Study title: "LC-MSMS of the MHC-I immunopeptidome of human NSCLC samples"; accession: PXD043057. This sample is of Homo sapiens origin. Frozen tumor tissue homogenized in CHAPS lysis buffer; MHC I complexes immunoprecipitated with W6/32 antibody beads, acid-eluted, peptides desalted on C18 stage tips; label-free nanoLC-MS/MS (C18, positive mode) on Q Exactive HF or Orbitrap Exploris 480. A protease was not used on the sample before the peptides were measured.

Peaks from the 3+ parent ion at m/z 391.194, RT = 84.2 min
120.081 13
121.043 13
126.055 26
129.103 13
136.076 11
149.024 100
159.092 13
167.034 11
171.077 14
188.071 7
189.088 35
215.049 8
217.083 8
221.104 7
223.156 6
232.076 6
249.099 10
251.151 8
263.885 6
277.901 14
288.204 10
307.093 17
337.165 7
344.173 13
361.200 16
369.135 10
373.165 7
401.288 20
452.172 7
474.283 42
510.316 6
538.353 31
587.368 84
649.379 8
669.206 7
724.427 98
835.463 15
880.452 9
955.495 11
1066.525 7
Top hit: SECQHLIRW (0.99)
Modified residues: none | Formula: C51H78N16O14S | Source protein: Serine/threonine-protein kinase pim-1 (PIM1, P11309) | Location: 261-269 | Residues whose order the peaks leave open: S1-E2, C3-Q4, R8-W9
Labelled peaks:
* 724.427 = y5
* 587.368 = y4
* 474.283 = y3
* 189.088 = a2
* 361.200 = y2
* 835.463 = y6-17
* 344.173 = y2-17
* 159.092 = imm. W
* 955.495 = y7
* 369.135 = CQH internal
* 217.083 = b2
* 251.151 = HL internal
* 1066.525 = y8-18
* 232.076 = CQ internal
* 223.156 = HL-28 internal